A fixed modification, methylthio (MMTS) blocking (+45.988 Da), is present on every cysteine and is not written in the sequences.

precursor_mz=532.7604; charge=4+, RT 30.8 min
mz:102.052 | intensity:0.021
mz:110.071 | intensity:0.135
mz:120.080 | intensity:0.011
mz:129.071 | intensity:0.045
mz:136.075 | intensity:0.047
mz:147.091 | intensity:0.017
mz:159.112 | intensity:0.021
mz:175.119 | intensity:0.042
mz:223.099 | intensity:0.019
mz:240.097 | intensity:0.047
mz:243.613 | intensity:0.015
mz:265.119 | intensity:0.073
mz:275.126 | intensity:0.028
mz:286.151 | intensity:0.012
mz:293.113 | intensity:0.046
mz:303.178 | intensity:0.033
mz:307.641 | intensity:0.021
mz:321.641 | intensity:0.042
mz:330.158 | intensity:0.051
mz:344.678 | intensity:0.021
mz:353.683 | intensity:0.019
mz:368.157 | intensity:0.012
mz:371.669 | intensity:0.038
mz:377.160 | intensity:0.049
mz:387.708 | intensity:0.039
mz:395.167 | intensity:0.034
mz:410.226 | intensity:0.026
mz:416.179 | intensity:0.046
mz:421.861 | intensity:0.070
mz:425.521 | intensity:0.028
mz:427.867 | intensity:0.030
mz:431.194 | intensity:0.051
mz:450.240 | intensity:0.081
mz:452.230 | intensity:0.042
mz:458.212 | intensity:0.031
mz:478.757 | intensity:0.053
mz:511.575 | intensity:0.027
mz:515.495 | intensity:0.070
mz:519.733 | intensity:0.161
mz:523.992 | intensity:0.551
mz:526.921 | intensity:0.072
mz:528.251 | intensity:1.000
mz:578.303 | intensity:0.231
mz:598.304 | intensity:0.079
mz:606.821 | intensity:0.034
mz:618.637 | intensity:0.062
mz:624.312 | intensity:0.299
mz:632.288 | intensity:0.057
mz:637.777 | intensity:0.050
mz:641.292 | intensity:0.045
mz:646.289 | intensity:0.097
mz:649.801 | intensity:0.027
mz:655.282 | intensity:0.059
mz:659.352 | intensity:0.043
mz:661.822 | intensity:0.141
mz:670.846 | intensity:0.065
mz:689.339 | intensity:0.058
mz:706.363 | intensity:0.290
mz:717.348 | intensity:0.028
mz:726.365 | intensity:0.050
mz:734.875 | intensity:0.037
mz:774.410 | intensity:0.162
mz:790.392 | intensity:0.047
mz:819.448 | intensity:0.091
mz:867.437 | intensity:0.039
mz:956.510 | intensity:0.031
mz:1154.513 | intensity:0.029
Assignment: EQHHQQQQQHIQQFQR
Probability correct: 0.99
Not ruled out: none close
Formula: C89H134N34O28
Monoisotopic mass: 2127.0107 Da
Cleavages seen: 12 of 15
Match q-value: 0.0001
Stretches of unproven order: E1-Q2, H4-Q5
Assignments: 110.071 = imm. H, 120.080 = imm. F, 175.119 = y1, 240.097 = b2-18, 275.126 = internal-HH, 286.151 = y2-17, 303.178 = y2, 321.641 = b5-18^2, 353.683 = y5^2, 377.160 = b3-18, 395.167 = b3, 410.226 = y6^2, 450.240 = y3, 478.757 = y7^2, 528.251 = parent-18^4, 578.303 = y4, 598.304 = y9-17^2, 606.821 = y9^2, 624.312 = y14^3, 646.289 = b10-18^2, 655.282 = b10^2, 670.846 = y10^2, 689.339 = y5-17, 706.363 = y5, 726.365 = y11-17^2, 734.875 = y11^2, 790.392 = y12-17^2, 819.448 = y6, 867.437 = y13^2, 956.510 = y7, 1154.513 = b9-18

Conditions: Organism(s): Paramecium triaurelia. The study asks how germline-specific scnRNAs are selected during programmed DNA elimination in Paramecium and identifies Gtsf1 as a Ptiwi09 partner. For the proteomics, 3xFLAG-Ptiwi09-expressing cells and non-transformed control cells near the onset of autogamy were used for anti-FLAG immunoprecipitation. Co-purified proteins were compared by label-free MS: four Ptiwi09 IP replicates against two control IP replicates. Sample details: strain: 51; material: whole cells; time: about 1.5 h before onset of autogamy; extract: anti-FLAG immunoprecipitation. The proteins underwent trypsin digestion. MS used: LTQ Orbitrap Elite.